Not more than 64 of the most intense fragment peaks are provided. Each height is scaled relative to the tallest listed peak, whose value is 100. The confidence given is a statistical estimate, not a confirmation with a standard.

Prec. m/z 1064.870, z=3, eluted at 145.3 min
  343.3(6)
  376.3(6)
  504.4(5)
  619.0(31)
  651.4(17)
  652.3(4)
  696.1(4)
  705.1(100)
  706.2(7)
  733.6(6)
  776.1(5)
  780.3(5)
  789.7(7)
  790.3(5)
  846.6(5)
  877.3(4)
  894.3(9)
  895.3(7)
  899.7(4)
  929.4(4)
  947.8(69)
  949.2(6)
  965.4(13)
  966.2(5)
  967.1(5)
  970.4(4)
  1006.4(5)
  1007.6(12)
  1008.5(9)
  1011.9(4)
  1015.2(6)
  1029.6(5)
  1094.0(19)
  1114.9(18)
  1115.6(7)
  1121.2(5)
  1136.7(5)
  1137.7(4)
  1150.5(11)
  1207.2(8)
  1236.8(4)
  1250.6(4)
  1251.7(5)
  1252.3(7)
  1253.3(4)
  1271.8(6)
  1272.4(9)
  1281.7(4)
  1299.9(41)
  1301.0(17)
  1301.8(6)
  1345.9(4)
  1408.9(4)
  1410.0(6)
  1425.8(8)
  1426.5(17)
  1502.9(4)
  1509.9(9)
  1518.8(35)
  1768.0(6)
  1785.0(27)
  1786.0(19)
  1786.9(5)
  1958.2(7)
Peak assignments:
mz,ion
376.3,y1 +K[TMT6plex]
651.4,y3 +FQ
780.3,y4 +E
894.3,y5 +N
1007.6,y6 +L
1136.7,y7 +E
1299.9,y8 +Y
1785.0,y13
1114.9,y17++
1252.3,y19++ +C[Carbamidomethyl]D
1425.8,y22++ +FSL
343.3,b1 +[TMT6plex]-L
965.4,b6
1236.8,b8 +RD
619.0,b8++
705.1,b10++ +GD
733.6,b11++ +G
846.6,b13++ +IL
947.8,b15++ +SD
1094.0,b17++ +YE
1150.5,b18++ +L
1207.2,b19++ +N
1271.8,b20++ +E
1281.7,y8-H2O
1768.0,y13-NH3
652.3,y3 13C
1008.5,y6 13C
1137.7,y7 13C
1301.0,y8 13C
1786.0,y13 13C
Suggested sequence: [TMT6plex]-LFSLC[Carbamidomethyl]DRDGDGILSDYELNEFQK[TMT6plex], almost certain
PTMs: a TMT 6/10/11-plex tag on the N-terminus, carbamidomethylation on C5 and a TMT 6/10/11-plex tag on K23; Formula: C135[13C]8H220N32[15N]2O46S; Calculated monoisotopic mass: 3191.5851 Da; Bonds covered: 14 of 22; Protein: Mitochondrial Rho GTPase 1 (PAPYR_2826, A0ABQ8UR30); Organism: Paratrimastix pyriformis; Precursor neutral mass: 3191.588 Da

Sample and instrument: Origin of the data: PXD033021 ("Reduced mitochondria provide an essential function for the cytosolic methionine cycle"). Sample from Paratrimastix pyriformis. Conditions of this sample: material: cells; tmt channels: differential centrifugation subcellular fractions (LOPIT). The peptides result from digestion with trypsin. Peptides were fragmented with CID and the spectra were recorded on Orbitrap Fusion. The fragment scans are low resolution (about ±0.5 m/z).